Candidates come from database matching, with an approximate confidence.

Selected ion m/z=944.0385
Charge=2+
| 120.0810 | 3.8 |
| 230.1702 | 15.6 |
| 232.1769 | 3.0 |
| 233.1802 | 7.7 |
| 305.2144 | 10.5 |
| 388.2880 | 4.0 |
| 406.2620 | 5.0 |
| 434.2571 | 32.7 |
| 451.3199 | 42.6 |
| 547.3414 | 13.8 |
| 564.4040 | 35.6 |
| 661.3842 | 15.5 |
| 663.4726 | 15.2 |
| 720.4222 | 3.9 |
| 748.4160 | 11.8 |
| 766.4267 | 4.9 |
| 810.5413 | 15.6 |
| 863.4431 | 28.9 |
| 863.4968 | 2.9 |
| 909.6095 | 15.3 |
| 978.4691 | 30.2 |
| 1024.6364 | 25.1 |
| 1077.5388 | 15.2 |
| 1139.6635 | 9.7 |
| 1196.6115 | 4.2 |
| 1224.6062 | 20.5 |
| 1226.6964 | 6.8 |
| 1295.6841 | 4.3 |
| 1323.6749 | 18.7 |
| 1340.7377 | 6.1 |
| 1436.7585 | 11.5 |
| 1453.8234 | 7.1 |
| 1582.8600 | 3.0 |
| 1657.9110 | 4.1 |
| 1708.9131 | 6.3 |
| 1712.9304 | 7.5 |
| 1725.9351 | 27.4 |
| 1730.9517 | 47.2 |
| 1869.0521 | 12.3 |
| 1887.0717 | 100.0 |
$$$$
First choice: [TMTpro]-ELNSN[Deamidated]DVFVLK[TMTpro] (prob. 0.99)
Modified residues: a TMTpro tag on the N-terminus, deamidation on N5 and a TMTpro tag on K11
Cleavages seen: 10 of 10
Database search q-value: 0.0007
Protein's organism: Python bivittatus
Residues the ladder does not order: none
What each peak is: 1887.0717 is precursor, 451.3199 is y1, 564.4040 is y2, 434.2571 is b1, 978.4691 is b6, 863.4431 is b5, 1024.6364 is y6, 1224.6062 is b8, 1323.6749 is b9, 810.5413 is y4, 661.3842 is b3, 909.6095 is y5, 663.4726 is y3, 1077.5388 is b7, 547.3414 is b2, 748.4160 is b4, 1436.7585 is b10, 305.2144 is intact tag, 1139.6635 is y7, 1453.8234 is y10, 1226.6964 is y8, 1340.7377 is y9, 406.2620 is a1, 1295.6841 is a9, 1196.6115 is a8, 720.4222 is a4, 120.0810 is Imm-F

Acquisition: This one is from Python bivittatus. enzyme=trypsin. Data acquired on Q Exactive HF-X. Charge deconvolution was applied to those fragments whose charge was readable.